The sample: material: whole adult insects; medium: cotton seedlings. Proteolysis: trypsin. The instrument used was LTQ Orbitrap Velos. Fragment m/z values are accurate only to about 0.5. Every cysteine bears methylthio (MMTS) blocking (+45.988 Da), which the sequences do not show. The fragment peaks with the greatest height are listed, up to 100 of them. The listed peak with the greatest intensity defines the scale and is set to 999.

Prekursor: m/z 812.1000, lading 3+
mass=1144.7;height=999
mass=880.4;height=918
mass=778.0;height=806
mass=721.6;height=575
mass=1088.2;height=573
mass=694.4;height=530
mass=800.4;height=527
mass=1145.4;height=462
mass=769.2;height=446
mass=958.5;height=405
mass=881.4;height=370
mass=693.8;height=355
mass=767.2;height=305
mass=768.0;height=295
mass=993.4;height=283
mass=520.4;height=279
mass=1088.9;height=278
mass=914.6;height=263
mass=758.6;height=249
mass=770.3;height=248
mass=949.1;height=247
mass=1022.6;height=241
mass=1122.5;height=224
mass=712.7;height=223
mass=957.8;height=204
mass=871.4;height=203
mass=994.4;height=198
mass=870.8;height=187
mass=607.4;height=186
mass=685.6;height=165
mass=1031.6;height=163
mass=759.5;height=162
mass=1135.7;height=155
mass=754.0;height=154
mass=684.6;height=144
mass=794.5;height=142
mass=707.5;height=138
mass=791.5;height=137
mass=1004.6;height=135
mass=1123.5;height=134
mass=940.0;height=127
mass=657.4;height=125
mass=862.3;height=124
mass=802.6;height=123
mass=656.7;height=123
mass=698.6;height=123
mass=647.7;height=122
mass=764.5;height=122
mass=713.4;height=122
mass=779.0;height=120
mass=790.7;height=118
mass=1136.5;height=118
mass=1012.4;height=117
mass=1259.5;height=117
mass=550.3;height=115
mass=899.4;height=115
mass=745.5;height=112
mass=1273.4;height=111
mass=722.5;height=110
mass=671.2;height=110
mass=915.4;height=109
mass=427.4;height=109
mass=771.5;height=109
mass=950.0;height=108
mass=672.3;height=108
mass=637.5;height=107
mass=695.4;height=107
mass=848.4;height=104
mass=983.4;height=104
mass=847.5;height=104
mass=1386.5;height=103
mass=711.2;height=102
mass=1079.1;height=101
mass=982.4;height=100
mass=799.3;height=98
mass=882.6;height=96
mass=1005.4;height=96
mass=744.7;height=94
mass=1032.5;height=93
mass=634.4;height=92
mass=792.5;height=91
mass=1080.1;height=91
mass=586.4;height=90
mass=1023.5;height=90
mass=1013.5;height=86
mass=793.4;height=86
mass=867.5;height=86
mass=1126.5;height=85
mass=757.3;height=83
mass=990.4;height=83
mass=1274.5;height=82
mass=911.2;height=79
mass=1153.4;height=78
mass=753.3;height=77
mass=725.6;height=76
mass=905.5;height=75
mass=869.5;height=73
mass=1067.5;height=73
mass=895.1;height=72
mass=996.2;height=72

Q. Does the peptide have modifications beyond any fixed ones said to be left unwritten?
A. No, none.

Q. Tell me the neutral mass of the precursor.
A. 2433.278 Da, which is the difference m/z − 1.00728 multiplied by 3.

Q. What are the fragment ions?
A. y4 = 520.4, y5 = 607.4, y6 = 694.4, y8 = 880.4, y9 = 993.4, y10 = 1122.5, y18++ = 1004.6, y21++ = 1153.4, b6 = 671.2, b8 = 899.4, b9 = 1012.4, b10 = 1126.5, b12++ = 656.7, b13++ = 721.6, b14++ = 778.0, b16++ = 870.8, b17++ = 914.6, b19++ = 1031.6, b20++ = 1088.2, b21++ = 1144.7, b7-NH3 = 753.3, b17-H2O++ = 905.5, y6 iso1 = 695.4, y8 iso1 = 881.4, y9 iso1 = 994.4, b9 iso1 = 1013.5, y10 iso1 = 1123.5

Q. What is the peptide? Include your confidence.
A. KGQLPFVELNGEEIADSSFIIK 0.99

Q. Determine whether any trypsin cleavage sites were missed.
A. After K1; 1 in total.

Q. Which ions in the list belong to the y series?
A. y4, y5, y6, y8, y9, y10, y18 and y21.

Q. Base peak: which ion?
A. m/z 1144.7 is due to b21++, that is, the first 21 residues (KGQLPFVELNGEEIADSSFII), charge 2+.